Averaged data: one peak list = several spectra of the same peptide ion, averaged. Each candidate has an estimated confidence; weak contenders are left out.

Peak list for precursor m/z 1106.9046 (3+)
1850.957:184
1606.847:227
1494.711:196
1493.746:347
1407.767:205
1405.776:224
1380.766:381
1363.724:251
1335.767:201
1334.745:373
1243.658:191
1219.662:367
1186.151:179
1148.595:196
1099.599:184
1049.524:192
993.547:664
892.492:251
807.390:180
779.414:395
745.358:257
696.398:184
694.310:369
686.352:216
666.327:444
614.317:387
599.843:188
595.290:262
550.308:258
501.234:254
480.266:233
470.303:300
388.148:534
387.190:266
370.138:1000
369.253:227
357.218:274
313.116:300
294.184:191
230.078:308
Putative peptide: ALIATPSISATEEALDQSN[+0.9840]ADLITLLADWFK (prob. 85%)
Mods: deamidation on N19; Elemental formula: C149H236N34O51; Intensity explained: 33%; Protein match: Acetylornithine deacetylase (argE, P23908); Residues the ladder does not order: A1-A4, P6-L15, D16-N19, D21-I23, F30-K31
Matched peaks: 993.547 [y8], 666.327 [y5], 779.414 [y6], 1334.745 [y11], 470.303 [b5], 595.290 [y4], 892.492 [y7], 480.266 [y3], 369.253 [b4], 1405.776 [y12], 1335.767 [y11+i], 294.184 [y2], 1850.957 [y16]

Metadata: The sample was obtained from Escherichia coli. How were the ions fragmented? By HCD.